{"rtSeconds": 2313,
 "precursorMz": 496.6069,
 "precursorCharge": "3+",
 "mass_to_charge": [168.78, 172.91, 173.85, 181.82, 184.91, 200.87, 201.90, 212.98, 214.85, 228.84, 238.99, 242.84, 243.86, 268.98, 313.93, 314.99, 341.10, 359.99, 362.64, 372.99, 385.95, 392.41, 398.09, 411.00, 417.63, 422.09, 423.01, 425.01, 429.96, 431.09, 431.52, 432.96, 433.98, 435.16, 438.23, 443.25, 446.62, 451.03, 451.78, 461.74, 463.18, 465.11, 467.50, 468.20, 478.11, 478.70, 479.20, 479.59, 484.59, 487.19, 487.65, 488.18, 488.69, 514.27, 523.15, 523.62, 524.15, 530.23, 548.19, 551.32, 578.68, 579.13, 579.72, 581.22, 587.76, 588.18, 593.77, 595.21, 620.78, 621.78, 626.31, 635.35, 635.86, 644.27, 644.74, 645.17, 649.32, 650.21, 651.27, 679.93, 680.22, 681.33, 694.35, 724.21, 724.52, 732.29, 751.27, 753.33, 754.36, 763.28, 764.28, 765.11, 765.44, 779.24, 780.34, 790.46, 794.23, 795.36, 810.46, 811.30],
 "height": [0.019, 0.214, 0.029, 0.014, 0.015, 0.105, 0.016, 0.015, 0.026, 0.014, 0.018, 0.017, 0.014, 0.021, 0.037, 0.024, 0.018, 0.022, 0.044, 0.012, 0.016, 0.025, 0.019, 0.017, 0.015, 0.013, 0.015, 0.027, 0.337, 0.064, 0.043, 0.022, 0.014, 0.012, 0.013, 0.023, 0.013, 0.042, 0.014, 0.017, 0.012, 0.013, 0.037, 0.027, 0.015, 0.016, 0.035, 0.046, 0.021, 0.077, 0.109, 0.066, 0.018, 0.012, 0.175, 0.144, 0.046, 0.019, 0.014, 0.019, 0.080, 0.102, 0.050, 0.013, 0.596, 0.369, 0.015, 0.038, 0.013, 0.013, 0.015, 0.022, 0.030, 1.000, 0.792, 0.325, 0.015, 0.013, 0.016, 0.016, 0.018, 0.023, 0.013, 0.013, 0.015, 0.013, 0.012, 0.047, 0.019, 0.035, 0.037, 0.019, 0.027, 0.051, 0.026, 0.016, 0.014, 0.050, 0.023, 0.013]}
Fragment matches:
644.27	y12++
587.76	y11++
429.96	y12+++
523.15	y10++
487.65	y9++
200.87	b2
578.68	y11-H2O++
443.25	b4
Peptide call: SLIEALHHGGIANR
Match probability: 99%
Elemental formula: C64H106N22O19
Mass error: -1.1 ppm
Cleavages seen: 4 of 13
Neutral mass: 1486.799 Da

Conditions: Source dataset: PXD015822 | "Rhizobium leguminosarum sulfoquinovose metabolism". Organism of origin: Rhizobium cf. leguminosarum. Recorded for this sample: material: whole cell lysate; treatment: sulfoquinovose. Enzymatic digestion was performed using trypsin. The instrument in this experiment was LTQ Orbitrap Elite; ions were fragmented by CID. MS2 resolution: low (0.5 m/z tolerance).